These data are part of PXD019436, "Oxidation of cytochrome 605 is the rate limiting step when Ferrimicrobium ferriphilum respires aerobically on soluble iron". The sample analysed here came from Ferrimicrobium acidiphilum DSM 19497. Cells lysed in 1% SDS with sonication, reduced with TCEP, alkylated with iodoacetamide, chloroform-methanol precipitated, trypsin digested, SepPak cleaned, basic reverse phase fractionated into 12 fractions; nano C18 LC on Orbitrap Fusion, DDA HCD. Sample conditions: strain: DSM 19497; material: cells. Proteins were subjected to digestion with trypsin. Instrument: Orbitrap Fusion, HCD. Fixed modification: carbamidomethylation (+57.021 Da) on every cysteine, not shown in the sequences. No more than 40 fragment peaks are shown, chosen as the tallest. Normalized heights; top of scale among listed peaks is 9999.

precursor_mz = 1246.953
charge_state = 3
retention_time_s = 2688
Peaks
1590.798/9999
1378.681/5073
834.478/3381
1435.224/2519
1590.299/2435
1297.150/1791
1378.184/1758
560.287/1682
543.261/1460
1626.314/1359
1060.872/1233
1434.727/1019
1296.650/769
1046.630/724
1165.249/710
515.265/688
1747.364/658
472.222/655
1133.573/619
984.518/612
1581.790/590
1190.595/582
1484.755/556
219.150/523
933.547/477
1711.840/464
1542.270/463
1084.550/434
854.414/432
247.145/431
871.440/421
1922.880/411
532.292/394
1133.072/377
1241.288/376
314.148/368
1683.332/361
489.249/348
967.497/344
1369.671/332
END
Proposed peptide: FVAGNAPDVIYVNNGGESSTFMADHVLVPLNSYIK (confidence 90%)
Formula: C169H256N42O52S; Calculated mass: 3737.8399 Da; Matched intensity: 63%; Bond coverage: 10 of 34; Protein's organism: Ferrimicrobium acidiphilum; Neutral mass: 3737.837 Da
Identified fragments: a2 (219.150), b2 (247.145), internal AGNA (314.148), b5-NH3 (472.222), b5 (489.249), a6 (532.292), b6-NH3 (543.261), b6 (560.287), y7 (834.478), b9-NH3 (854.414), b9 (871.440), y8 (933.547), b10-NH3 (967.497), b10 (984.518), y9 (1046.630), y21^2 (1133.072), y21^2+i (1133.573), precursor-NH3^3 (1241.288), y24^2 (1296.650), y24^2+i (1297.150), y25-NH3^2 (1369.671), y25^2 (1378.184), y25^2+i (1378.681), y26^2 (1434.727), y26^2+i (1435.224), y29-NH3^2 (1581.790), y29^2 (1590.299)